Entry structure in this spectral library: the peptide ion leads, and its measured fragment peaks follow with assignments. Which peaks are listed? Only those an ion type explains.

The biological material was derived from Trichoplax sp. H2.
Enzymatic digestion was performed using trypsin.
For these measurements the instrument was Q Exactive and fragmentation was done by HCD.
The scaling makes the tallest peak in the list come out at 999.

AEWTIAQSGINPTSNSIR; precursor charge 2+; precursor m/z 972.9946
    159.091, 619 imm. W
    201.086, 105 b2
    470.204, 561 b4-H2O
    488.215, 158 b4
    489.278, 172 y4
    583.287, 203 b5-H2O
    774.405, 999 y7
    888.448, 617 y8
    1058.558, 641 y10
    1145.583, 696 y11
    1273.646, 481 y12
    1344.667, 851 y13
Probability correct: 99%

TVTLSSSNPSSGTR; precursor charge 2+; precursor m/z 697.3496
    173.128, 999 a2
    187.143, 364 int TL-CO
    201.123, 428 b2
    215.138, 215 int TL
    284.161, 406 b3-H2O
    302.171, 418 b3
    397.246, 177 b4-H2O
    604.304, 268 y6
    718.342, 71 y7
    805.380, 49 y8
    892.410, 317 y9
    979.445, 827 y10
    1092.520, 211 y11
    1193.583, 360 y12
Probability correct: 99%

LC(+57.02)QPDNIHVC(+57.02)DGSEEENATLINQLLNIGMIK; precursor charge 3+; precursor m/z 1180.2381
    260.196, 218 y2
    274.122, 599 b2
    289.097, 153 int C(+57.02)Q
    356.192, 121 int INQ
    391.232, 117 y3
    402.179, 161 b3
    448.261, 833 y4
    561.341, 200 y5
    675.383, 769 y6
    788.471, 539 y7
    901.551, 223 y8
    978.451, 121 b8
    1029.609, 143 y9
    1133.470, 133 b20-NH3++
    1143.650, 999 y10
    1256.735, 638 y11
    1369.813, 179 y12
    1470.856, 211 y13
Probability correct: 99%

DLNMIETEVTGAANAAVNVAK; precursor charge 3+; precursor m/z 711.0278
    147.113, 82 y1
    159.076, 64 int TG
    186.087, 74 int AN
    200.138, 31 y2-H2O
    201.123, 999 a2
    213.087, 39 int ET-H2O
    218.095, 64 int NM-CO
    218.150, 239 y2
    228.133, 41 int LN
    229.118, 433 b2
    230.114, 57 int TGA
    231.097, 136 int ET
    246.091, 78 int NM
    257.124, 49 int AAN
    285.156, 78 int AVN
    317.219, 33 y3
    325.148, 45 b3-H2O
    330.165, 75 int TEV
    343.161, 721 b3
    356.191, 33 int NAAV
    359.174, 170 int LNM
    431.260, 229 y4
    474.202, 372 b4
    530.332, 248 y5
    587.283, 152 b5
    601.366, 435 y6
    672.408, 256 y7
    769.421, 44 y8-NH3
    786.446, 379 y8
    840.463, 45 y9-NH3
    857.486, 254 y9
    928.526, 71 y10
    985.541, 451 y11
    1069.563, 44 y12-NH3
Probability correct: 99%